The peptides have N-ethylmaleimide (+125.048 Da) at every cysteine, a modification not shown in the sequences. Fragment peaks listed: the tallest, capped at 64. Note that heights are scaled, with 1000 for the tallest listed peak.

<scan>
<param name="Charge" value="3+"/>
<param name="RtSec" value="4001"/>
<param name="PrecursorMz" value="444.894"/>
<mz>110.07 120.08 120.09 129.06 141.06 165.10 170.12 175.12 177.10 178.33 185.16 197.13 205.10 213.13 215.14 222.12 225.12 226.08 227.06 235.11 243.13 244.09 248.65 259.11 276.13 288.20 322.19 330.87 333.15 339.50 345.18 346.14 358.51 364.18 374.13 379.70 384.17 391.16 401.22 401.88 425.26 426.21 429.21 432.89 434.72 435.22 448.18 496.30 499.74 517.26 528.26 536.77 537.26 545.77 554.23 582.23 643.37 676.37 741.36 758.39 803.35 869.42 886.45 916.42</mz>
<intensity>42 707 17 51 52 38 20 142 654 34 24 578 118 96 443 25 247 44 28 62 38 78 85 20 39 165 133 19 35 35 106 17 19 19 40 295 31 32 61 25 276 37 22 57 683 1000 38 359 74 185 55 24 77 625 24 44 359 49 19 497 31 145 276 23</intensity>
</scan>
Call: ELGFQDFAHLR
Confidence in the match: 99%
Other contenders: none
Elemental formula: C61H89N17O17
Theoretical neutral mass: 1331.6622 Da
Intensity explained: 83%
Cleavages seen: 10 of 10
From protein: Sperm nuclear basic protein PL-I isoform PLIb (FGENESH: predicted gene_1.677, A0A0K3CCE6)
Protein positions: 158-168
Species: Rhodotorula toruloides
Precursor neutral mass: 1331.660 Da
Interpreted peaks: 110.07 Imm-H, 120.08 Imm-F, 175.12 y1, 177.10 GF-CO internal, 205.10 GF internal, 213.13 y3++, 215.14 a2, 225.12 b2-H2O, 243.13 b2, 244.09 QD internal, 248.65 y4++, 276.13 FQ internal, 288.20 y2, 322.19 y5++, 333.15 GFQ internal, 345.18 y8+++, 364.18 y9+++, 379.70 y6++, 391.16 FQD internal, 401.88 y10+++, 425.26 y3, 429.21 b4-H2O, 434.72 y7-H2O++, 435.22 y7-NH3++, 448.18 GFQD internal, 496.30 y4, 517.26 y8++, 536.77 y9-H2O++, 537.26 y9-NH3++, 545.77 y9++, 643.37 y5, 741.36 y6-NH3, 758.39 y6, 869.42 y7-NH3, 886.45 y7

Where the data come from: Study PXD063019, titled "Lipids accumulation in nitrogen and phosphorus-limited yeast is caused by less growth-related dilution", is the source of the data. Organisms in this study: Yarrowia lipolytica and Rhodotorula toruloides. Experimental condition: strain: IFO0880; material: cells; method: label-free data-dependent acquisition, Orbitrap Fusion Lumos. The enzyme used for digestion was trypsin. Precursors were fragmented using HCD.